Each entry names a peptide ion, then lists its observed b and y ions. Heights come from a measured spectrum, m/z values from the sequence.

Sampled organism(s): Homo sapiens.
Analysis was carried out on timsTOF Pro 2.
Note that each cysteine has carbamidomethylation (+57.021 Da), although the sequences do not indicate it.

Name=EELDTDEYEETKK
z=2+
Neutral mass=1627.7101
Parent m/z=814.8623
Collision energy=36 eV
| Peak m/z | relative abundance | annotation |
| :--- | :--- | :--- |
| 259.092 | 0.843 | b2 |
| 372.177 | 1.000 | b3 |
| 376.255 | 0.663 | y3 |
| 797.404 | 0.120 | y6 |
| 926.447 | 0.133 | y7 |
| 1041.474 | 0.747 | y8 |
| 1142.521 | 0.603 | y9 |
| 1257.548 | 0.470 | y10 |
//

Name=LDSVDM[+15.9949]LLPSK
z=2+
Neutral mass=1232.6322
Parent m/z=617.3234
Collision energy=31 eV
| Peak m/z | relative abundance | annotation |
| :--- | :--- | :--- |
| 229.118 | 0.322 | b2 |
| 234.145 | 0.571 | y2 |
| 331.198 | 1.000 | y3 |
| 444.282 | 0.515 | y4 |
| 557.366 | 0.796 | y5 |
| 677.281 | 0.424 | b6 |
| 790.365 | 0.326 | b7 |
| 903.449 | 0.102 | b8 |
| 1000.502 | 0.133 | b9 |
//

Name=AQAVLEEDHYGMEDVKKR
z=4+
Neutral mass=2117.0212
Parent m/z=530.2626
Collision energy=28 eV
| Peak m/z | relative abundance | annotation |
| :--- | :--- | :--- |
| 271.140 | 0.326 | b3 |
| 303.214 | 0.291 | y2 |
| 431.309 | 0.768 | y3 |
| 481.758 | 0.674 | y8++ |
| 530.377 | 0.279 | y4 |
| 631.819 | 0.674 | y10++ |
| 645.404 | 0.721 | y5 |
| 672.798 | 0.988 | b12++ |
| 689.333 | 1.000 | y11++ |
| 753.854 | 0.674 | y12++ |
| 774.447 | 0.604 | y6 |
| 818.375 | 0.709 | y13++ |
| 874.917 | 0.884 | y14++ |
| 924.451 | 0.640 | y15++ |
| 962.509 | 0.326 | y8 |
| 1023.999 | 0.419 | y17++ |
//

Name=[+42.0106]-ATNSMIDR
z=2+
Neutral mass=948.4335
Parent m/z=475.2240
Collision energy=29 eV
| Peak m/z | relative abundance | annotation |
| :--- | :--- | :--- |
| 329.146 | 0.371 | b3 |
| 416.178 | 0.431 | b4 |
| 534.270 | 1.000 | y4 |
| 621.302 | 0.670 | y5 |
| 660.302 | 0.427 | b6 |
| 775.329 | 0.310 | b7 |
| 836.393 | 0.868 | y7 |
//

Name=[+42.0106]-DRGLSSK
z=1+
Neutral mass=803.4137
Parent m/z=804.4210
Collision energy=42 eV
| Peak m/z | relative abundance | annotation |
| :--- | :--- | :--- |
| 314.146 | 0.495 | b2 |
| 321.177 | 0.903 | y3 |
| 371.167 | 0.591 | b3 |
| 434.261 | 1.000 | y4 |
| 484.251 | 0.301 | b4 |
| 491.282 | 0.709 | y5 |
| 571.283 | 0.656 | b5 |
| 658.315 | 0.516 | b6 |
//

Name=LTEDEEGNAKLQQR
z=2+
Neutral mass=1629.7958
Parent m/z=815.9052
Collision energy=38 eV
| Peak m/z | relative abundance | annotation |
| :--- | :--- | :--- |
| 303.178 | 0.564 | y2 |
| 431.236 | 0.362 | y3 |
| 459.209 | 0.255 | b4 |
| 544.320 | 0.383 | y4 |
| 588.251 | 1.000 | b5 |
| 672.415 | 0.394 | y5 |
| 717.294 | 0.447 | b6 |
| 743.452 | 0.479 | y6 |
| 888.358 | 0.585 | b8 |
| 914.517 | 0.277 | y8 |
| 959.395 | 0.542 | b9 |
| 1043.559 | 0.660 | y9 |
| 1087.490 | 0.436 | b10 |
| 1200.574 | 0.255 | b11 |
| 1328.633 | 0.447 | b12 |
| 1416.671 | 0.575 | y12 |
| 1456.691 | 0.128 | b13 |
//

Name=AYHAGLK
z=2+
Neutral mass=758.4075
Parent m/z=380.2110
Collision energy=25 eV
| Peak m/z | relative abundance | annotation |
| :--- | :--- | :--- |
| 260.197 | 0.113 | y2 |
| 372.167 | 0.719 | b3 |
| 388.255 | 0.433 | y4 |
| 443.204 | 0.121 | b4 |
| 500.225 | 0.032 | b5 |
| 525.314 | 1.000 | y5 |
| 613.309 | 0.303 | b6 |
| 688.378 | 0.411 | y6 |
//

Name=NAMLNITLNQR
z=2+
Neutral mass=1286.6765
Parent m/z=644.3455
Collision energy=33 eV
| Peak m/z | relative abundance | annotation |
| :--- | :--- | :--- |
| 317.128 | 0.857 | b3 |
| 417.220 | 0.680 | y3 |
| 530.305 | 0.544 | y4 |
| 544.255 | 0.361 | b5 |
| 631.352 | 0.503 | y5 |
| 657.339 | 0.633 | b6 |
| 744.436 | 0.088 | y6 |
| 758.387 | 0.544 | b7 |
| 858.479 | 1.000 | y7 |
| 871.471 | 0.197 | b8 |
| 971.563 | 0.299 | y8 |
| 1102.604 | 0.374 | y9 |
| 1173.641 | 0.326 | y10 |
//